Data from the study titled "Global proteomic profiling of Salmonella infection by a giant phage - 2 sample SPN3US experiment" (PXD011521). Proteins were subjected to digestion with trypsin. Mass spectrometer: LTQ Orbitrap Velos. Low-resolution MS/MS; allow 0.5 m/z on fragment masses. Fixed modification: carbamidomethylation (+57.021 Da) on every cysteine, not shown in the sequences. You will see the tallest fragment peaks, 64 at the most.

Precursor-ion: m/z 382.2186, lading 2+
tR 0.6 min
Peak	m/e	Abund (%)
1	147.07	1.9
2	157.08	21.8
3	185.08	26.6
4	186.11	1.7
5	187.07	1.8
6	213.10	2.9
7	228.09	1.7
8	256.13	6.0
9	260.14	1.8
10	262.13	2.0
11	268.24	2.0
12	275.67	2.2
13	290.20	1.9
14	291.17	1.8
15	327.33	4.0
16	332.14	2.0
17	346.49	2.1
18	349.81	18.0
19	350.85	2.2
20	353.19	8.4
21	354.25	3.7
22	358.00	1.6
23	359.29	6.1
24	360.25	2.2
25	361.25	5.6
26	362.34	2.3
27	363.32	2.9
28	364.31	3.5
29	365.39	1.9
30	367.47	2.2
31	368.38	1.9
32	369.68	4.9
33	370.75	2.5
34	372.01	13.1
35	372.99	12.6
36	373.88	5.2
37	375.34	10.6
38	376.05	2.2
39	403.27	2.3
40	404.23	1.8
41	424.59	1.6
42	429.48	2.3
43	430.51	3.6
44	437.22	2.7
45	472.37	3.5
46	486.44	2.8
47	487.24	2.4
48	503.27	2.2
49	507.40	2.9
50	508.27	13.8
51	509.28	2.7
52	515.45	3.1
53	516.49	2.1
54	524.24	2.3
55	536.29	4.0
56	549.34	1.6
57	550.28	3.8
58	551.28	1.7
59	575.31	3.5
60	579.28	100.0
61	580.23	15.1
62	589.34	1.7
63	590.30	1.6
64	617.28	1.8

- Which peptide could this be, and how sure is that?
  ALAFVDK
Confidence: 0.99

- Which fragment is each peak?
  y3+ at 361.25, y4+ at 508.27, y5+ at 579.28, b2+ at 185.08, b3+ at 256.13, b4+ at 403.27, a2+ at 157.08, y4+ isotope at 509.28, y5+ isotope at 580.23

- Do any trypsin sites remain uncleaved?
  Missed sites: 0.